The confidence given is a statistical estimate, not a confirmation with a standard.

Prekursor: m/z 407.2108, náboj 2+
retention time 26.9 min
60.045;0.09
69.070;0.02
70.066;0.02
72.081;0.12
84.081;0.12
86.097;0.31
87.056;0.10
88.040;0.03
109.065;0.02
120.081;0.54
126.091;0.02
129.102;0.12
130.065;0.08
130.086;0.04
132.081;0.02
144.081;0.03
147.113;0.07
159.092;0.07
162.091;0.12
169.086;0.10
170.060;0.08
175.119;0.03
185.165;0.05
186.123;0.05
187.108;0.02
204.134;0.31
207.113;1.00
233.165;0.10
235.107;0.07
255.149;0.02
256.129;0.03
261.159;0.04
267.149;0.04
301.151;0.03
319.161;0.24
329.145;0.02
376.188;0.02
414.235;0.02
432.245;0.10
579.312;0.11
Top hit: SFFLDGK
Conf.: 99%
Modifications: none
Monoisotopic mass: 812.4069 Da
Error: +0.2 ppm
Matched intensity: 78%
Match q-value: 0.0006
Organism: Drosophila melanogaster
Peptide ends: one end was not made by the enzyme
Identified fragments: a2 (207.113) | immonium F (120.081) | y2 (204.134) | immonium L/I (86.097) | y3 (319.161) | y1-H2O (129.102) | immonium K-NH3 (84.081) | y5 (579.312) | FL-CO internal (233.165) | y4 (432.245) | a1 (60.045) | b2 (235.107) | y1 (147.113) | y2-H2O (186.123) | y1-NH3 (130.086) | FL internal (261.159) | y3-H2O (301.151) | immonium D (88.040) | y2-NH3 (187.108) | FLD internal (376.188) | y4-H2O (414.235)

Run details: Material from Drosophila melanogaster was analysed. Enzyme: trypsin. MS instrument: Q Exactive | fragmentation: HCD.